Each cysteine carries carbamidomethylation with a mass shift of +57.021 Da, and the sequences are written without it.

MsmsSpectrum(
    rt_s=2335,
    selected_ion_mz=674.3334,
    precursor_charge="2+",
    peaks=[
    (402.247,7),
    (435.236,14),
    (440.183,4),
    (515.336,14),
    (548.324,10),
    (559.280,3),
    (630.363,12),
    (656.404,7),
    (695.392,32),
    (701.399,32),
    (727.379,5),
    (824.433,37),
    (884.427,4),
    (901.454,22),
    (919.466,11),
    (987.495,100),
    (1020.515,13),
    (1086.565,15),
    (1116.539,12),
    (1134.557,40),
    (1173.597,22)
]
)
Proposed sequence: SSSVYEFLYPR [very high, 99%]
Formula: C63H90N14O19
Calculated mass: 1346.6507 Da
Share of listed intensity explained: 56%
Order not shown by the fragments: Y9-R11
Annotation: {"435.236": "y3", "440.183": "internal YEF", "548.324": "y4", "695.392": "y5", "824.433": "y6", "987.495": "y7", "1086.565": "y8", "1173.597": "y9"}

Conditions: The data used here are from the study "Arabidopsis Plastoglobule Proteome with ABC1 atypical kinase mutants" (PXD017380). The sample was sourced from Arabidopsis thaliana. Recorded for this sample: strain: Col-0; time: 2.5 weeks growth; medium: soil, 16 hour photoperiod. Protease for the digest: trypsin. Acquisition instrument: Q Exactive.